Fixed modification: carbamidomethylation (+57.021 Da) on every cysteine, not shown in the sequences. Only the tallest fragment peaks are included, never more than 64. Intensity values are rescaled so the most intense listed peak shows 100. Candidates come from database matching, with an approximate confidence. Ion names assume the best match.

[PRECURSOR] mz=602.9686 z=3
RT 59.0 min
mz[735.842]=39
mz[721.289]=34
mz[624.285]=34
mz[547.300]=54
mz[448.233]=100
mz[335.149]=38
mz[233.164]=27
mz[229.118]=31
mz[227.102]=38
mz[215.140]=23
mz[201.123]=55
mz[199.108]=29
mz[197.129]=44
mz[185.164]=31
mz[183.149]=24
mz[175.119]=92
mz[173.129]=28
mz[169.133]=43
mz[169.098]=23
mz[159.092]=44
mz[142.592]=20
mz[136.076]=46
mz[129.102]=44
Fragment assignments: 175.119 y1, 335.149 y2, 448.233 y3, 547.300 y4, 201.123 b2, 173.129 a2, 159.092 immonium W
Top hit: VTWSMQEDGLLVLCR
Reliability: 0.90
Close rivals: none
PTMs: only the fixed ones; Chemical formula: C78H127N21O24S2; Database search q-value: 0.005; Protein match: General transcription factor 3C polypeptide 1 (GTF3C1, Q12789); Location: 1263-1277; Neutral mass: 1805.884 Da

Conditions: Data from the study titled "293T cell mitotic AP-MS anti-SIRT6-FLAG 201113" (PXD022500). Sample source (organism): Homo sapiens. Sample conditions: strain: HEK293T; material: cells; treatment: paclitaxel (mitotic arrest); time: mitosis; medium: DMEM with 10% fetal bovine serum; extract: anti-FLAG immunoprecipitation, in-gel digest. Digestion: trypsin. The instrument in this experiment was Q Exactive HF; ions were fragmented by HCD.